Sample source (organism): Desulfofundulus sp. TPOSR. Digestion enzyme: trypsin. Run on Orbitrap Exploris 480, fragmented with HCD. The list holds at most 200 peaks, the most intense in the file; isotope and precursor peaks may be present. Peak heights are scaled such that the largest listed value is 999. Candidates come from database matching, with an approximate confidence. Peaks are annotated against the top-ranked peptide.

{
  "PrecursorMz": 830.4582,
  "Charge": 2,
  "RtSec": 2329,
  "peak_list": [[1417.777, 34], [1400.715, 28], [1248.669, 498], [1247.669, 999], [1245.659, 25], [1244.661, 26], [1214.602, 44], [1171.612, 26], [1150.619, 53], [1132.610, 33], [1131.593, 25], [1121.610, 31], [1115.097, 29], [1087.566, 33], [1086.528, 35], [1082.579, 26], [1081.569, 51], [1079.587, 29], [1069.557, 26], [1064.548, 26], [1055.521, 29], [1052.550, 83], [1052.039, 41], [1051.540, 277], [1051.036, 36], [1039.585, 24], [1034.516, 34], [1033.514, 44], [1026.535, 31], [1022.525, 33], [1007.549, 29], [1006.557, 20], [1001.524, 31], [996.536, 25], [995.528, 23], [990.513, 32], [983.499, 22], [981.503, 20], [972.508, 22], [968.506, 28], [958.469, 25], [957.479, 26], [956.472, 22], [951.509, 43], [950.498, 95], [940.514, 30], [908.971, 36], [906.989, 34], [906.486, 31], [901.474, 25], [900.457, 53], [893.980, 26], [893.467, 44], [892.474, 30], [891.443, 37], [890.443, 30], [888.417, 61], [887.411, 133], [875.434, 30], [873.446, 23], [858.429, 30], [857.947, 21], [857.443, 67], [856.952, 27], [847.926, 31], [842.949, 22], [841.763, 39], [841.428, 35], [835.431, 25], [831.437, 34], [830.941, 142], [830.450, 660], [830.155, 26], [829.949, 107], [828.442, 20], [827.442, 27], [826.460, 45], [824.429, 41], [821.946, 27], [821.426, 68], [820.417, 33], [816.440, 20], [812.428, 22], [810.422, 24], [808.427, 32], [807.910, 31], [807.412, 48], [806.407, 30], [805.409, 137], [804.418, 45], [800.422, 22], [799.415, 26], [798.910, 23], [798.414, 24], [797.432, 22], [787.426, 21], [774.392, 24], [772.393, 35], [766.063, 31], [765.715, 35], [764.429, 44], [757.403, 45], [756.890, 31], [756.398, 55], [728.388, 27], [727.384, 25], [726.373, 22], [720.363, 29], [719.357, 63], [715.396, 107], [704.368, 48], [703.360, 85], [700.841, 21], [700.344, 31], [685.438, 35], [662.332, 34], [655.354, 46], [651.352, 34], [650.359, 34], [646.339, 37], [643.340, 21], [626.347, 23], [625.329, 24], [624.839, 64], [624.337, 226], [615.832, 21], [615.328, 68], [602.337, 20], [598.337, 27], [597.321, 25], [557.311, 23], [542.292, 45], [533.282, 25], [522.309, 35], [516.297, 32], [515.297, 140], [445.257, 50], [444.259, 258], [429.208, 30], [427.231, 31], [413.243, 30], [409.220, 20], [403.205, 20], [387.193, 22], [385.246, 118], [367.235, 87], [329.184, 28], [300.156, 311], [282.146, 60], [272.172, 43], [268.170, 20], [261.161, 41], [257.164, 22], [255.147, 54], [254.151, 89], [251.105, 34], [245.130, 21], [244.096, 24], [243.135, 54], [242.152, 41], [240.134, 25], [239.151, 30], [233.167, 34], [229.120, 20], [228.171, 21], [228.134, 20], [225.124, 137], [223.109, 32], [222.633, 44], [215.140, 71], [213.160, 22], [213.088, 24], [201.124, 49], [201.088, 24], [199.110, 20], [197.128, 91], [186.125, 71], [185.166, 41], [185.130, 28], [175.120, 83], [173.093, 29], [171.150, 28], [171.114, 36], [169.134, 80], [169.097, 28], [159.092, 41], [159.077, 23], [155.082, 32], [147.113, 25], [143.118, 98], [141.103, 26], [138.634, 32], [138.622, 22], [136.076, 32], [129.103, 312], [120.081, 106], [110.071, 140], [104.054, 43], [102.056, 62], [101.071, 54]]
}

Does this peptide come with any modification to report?
No, nothing to report.

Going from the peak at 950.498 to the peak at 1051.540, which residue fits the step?
The peaks are 101.042 apart, matching threonine (T) with residue mass 101.048.

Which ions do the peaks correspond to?
y1 at 175.120, y3 at 409.220, y4 at 522.309, y5 at 651.352, y6 at 764.429, y7 at 893.467, y8 at 950.498, y9 at 1051.540, y10 at 1150.619, y11 at 1247.669, y11 2+ at 624.337, y13 at 1417.777, b2 at 243.135, b3 at 300.156, b4 at 413.243, y10-H2O at 1132.610, y11-H2O 2+ at 615.328, b2-H2O at 225.124, b3-H2O at 282.146, a1 at 102.056, a2 at 215.140, a4 at 385.246, precursor-NH3 2+ at 821.946, precursor 2+ at 830.450, int GIPV at 367.235, immonium Y at 136.076, y11-H2O 2+ 13C at 615.832, y11 2+ 13C at 624.839, y8 13C at 951.509, y9 13C at 1052.550, y11 13C at 1248.669

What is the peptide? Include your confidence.
ELGIPVTGELELAYR 99%

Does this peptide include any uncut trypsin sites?
Zero.

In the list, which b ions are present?
b2, b3 and b4.

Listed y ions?
y1, y3, y4, y5, y6, y7, y8, y9, y10, y11 and y13.